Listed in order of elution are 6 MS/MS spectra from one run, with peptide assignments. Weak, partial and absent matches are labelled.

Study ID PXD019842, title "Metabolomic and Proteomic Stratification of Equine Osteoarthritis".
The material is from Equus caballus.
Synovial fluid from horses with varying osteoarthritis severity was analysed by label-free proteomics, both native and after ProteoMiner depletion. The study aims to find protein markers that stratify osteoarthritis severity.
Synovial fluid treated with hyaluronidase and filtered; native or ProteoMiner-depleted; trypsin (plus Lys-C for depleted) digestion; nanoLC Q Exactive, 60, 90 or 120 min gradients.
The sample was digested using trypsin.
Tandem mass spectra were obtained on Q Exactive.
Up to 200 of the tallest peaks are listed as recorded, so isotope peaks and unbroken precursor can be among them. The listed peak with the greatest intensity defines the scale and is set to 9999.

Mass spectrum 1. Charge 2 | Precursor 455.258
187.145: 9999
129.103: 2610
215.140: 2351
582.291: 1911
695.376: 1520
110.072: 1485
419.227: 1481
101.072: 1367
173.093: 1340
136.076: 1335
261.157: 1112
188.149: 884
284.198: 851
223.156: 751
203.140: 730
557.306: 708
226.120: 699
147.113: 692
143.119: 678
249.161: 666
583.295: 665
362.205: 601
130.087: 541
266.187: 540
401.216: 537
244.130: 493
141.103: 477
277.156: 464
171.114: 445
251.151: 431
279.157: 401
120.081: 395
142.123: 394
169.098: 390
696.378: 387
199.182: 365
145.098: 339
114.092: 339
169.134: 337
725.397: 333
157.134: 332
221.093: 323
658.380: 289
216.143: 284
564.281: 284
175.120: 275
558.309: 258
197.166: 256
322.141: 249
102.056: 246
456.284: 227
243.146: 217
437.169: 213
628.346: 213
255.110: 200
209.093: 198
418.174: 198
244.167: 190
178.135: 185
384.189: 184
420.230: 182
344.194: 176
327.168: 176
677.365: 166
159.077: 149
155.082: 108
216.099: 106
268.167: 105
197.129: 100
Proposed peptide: TLIYGTNK (0.98)
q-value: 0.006 | Organism: Equus caballus | Precursor neutral mass: 908.501 Da | Residues whose order the peaks leave open: T1-L2
Fragment assignments:
147.11 → y1
261.16 → y2
362.21 → y3
419.23 → y4
582.29 → y5
695.38 → y6
215.14 → b2
129.10 → y1-H2O
130.09 → y1-NH3
243.15 → y2-H2O
244.13 → y2-NH3
344.19 → y3-H2O
401.22 → y4-H2O
564.28 → y5-H2O
677.37 → y6-H2O
197.13 → b2-H2O
187.15 → a2
159.08 → internal GT
216.10 → internal TN
221.09 → internal YG
249.16 → internal IY-CO
277.16 → internal IY
322.14 → internal YGT
136.08 → Y immonium
188.15 → a2 isotope
216.14 → b2 isotope
420.23 → y4 isotope
583.30 → y5 isotope
696.38 → y6 isotope

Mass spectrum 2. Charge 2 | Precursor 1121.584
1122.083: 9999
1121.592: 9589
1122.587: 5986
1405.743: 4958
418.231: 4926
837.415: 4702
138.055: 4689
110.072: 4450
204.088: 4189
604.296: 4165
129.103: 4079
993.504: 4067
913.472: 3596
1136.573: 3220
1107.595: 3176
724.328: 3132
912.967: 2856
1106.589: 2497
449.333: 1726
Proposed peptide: KAEEEHLGVLGPQLHADVGDK (0.90)
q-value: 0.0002 | Organism: Equus caballus | Precursor neutral mass: 2241.153 Da | Residues whose order the peaks leave open: K1-H6, G8-V9, G11-H15, A16-D17, V18-K21
Fragment assignments:
418.23 → y4
604.30 → y6
1136.57 → y11
1405.74 → y14
724.33 → b6
837.42 → b7
993.50 → b9
1106.59 → b10
912.97 → b17²⁺
129.10 → y1-H2O
110.07 → H immonium
913.47 → b17²⁺ isotope
1107.60 → b10 isotope

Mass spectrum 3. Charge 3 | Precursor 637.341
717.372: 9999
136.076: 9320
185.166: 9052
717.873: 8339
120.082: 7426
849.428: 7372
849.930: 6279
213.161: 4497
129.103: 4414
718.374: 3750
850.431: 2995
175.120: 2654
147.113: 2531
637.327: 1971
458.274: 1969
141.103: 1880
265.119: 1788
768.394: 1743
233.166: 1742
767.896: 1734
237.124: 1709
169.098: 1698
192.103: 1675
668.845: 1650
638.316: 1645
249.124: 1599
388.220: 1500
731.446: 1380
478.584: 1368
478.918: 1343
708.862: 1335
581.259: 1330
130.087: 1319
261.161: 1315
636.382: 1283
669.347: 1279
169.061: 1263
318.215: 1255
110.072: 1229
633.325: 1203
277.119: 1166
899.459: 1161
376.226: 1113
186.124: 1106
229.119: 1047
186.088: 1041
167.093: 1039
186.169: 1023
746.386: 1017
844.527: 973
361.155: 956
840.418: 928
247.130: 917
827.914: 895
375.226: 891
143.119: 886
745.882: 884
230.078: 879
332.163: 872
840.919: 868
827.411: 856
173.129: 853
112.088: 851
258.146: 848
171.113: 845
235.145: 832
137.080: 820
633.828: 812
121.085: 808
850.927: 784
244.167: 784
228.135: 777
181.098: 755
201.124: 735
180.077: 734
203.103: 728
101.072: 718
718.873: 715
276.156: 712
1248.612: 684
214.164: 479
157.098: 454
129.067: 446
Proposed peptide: IVYTPAYNC(+57.02)TLRPVSR (0.90)
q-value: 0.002 | Organism: Equus caballus | Precursor neutral mass: 1909.001 Da | Residues whose order the peaks leave open: I1-V2, Y7-R12, P13-S15
Fragment assignments:
175.12 → y1
458.27 → y4
633.33 → y10²⁺
668.85 → y11²⁺
717.37 → y12²⁺
767.90 → y13²⁺
849.43 → y14²⁺
213.16 → b2
376.23 → b3
1248.61 → y10-NH3
708.86 → y12-NH3²⁺
840.42 → y14-H2O²⁺
185.17 → a2
141.10 → internal PA-CO
169.10 → internal PA
237.12 → internal YT-CO
265.12 → internal YT
332.16 → internal PAY
112.09 → R-NH3 immonium
136.08 → Y immonium
137.08 → Y immonium isotope
186.17 → a2 isotope
214.16 → b2 isotope
633.83 → y10²⁺ isotope
669.35 → y11²⁺ isotope
717.87 → y12²⁺ isotope
718.37 → y12²⁺ 2nd isotope
718.87 → y12²⁺ 3rd isotope
768.39 → y13²⁺ isotope
840.92 → y14-H2O²⁺ isotope
849.93 → y14²⁺ isotope
850.43 → y14²⁺ 2nd isotope
850.93 → y14²⁺ 3rd isotope

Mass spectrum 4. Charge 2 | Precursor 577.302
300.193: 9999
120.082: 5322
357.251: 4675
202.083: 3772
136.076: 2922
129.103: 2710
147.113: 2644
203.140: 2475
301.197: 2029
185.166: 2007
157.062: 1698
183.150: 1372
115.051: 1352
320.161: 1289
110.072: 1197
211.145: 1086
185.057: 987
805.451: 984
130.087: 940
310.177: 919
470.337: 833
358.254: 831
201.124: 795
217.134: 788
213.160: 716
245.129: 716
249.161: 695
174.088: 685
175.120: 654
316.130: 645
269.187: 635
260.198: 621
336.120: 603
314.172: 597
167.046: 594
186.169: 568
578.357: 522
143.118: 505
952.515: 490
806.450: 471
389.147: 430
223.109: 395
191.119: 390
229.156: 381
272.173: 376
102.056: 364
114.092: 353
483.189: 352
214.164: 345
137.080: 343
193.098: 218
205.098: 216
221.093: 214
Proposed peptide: SNFGYDIPLK (0.99)
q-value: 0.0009 | Organism: Equus caballus | Precursor neutral mass: 1152.589 Da | Residues whose order the peaks leave open: S1-N2, G4-D6
Fragment assignments:
147.11 → y1
260.20 → y2
357.25 → y3
470.34 → y4
805.45 → y7
952.52 → y8
202.08 → b2
129.10 → y1-H2O
130.09 → y1-NH3
185.06 → b2-NH3
389.15 → b4-NH3
174.09 → a2
183.15 → internal IP-CO
193.10 → internal GY-CO
205.10 → internal FG
211.15 → internal IP
221.09 → internal GY
336.12 → internal GYD
483.19 → internal FGYD
120.08 → F immonium
136.08 → Y immonium
137.08 → Y immonium isotope
358.25 → y3 isotope
806.45 → y7 isotope

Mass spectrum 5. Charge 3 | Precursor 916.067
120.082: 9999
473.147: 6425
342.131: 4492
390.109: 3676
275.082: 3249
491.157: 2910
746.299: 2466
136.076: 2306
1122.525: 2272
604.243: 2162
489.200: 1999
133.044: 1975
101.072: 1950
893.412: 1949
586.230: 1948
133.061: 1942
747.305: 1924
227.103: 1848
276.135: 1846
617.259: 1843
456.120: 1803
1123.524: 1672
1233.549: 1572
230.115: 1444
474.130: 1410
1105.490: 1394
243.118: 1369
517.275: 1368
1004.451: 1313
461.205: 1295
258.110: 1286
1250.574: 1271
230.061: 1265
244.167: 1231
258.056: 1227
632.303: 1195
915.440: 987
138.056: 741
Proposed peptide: C(+57.02)NDTIPEDFQEFQTQNFDRLDN (0.90)
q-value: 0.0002 | Organism: Equus caballus | Precursor neutral mass: 2745.179 Da | Residues whose order the peaks leave open: C1-N2, P6-F12, T14-Q15, N16-F17, R19-D21
Fragment assignments:
133.06 → y1
517.28 → y4
632.30 → y5
893.41 → y7
1122.53 → y9
1250.57 → y10
275.08 → b2
390.11 → b3
491.16 → b4
604.24 → b5
1004.45 → y8-NH3
1105.49 → y9-NH3
1233.55 → y10-NH3
258.06 → b2-NH3
473.15 → b4-H2O
474.13 → b4-NH3
586.23 → b5-H2O
133.04 → a1
227.10 → internal PE
230.12 → internal QT
258.11 → internal QE
276.14 → internal FQ
342.13 → internal PED
489.20 → internal PEDF
617.26 → internal PEDFQ
746.30 → internal PEDFQE
101.07 → Q immonium
120.08 → F immonium
747.31 → internal PEDFQE isotope
1123.52 → y9 isotope

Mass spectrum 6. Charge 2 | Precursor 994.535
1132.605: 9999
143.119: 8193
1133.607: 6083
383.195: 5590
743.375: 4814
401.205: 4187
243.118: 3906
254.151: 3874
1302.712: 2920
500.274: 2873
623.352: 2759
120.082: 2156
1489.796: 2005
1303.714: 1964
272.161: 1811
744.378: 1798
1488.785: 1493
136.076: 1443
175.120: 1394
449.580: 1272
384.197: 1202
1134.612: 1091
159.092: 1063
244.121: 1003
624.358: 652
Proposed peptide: no confident match
Precursor neutral mass: 1987.055 Da